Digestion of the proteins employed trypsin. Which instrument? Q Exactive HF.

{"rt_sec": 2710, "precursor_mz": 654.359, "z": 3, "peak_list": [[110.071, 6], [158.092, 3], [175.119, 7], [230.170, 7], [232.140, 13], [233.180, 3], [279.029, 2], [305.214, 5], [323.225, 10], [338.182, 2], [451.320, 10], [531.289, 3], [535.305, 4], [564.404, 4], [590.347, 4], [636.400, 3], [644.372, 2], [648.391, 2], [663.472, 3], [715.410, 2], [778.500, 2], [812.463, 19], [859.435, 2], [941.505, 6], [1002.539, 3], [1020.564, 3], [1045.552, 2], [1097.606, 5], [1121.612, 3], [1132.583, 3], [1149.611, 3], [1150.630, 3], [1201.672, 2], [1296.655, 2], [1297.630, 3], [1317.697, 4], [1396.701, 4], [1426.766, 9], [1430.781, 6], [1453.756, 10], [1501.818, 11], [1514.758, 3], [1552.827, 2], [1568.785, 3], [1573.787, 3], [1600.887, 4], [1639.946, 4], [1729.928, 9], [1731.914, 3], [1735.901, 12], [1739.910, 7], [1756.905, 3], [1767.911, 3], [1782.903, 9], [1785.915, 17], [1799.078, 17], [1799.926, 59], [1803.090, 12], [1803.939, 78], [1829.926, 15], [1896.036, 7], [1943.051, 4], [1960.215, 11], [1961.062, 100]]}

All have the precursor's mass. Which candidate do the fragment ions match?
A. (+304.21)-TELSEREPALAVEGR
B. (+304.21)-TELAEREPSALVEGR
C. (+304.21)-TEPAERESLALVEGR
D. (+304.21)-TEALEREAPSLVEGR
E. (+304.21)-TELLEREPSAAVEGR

Option A.

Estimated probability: 0.99
Fragment assignments: 175.119 y1 | 232.140 y2 | 531.289 y5 | 644.372 y6 | 715.410 y7 | 812.463 y8 | 941.505 y9 | 1097.606 y10 | 1426.766 y13 | 535.305 b2 | 648.391 b3 | 1020.564 b6 | 1149.611 b7 | 1317.697 b9 | 1430.781 b10 | 1501.818 b11 | 1600.887 b12 | 1729.928 b13 | 158.092 y1-NH3 | 1296.655 y12-NH3 | 1132.583 b7-NH3 | 1121.612 a7 | 1961.062 p | 305.214 cleaved tag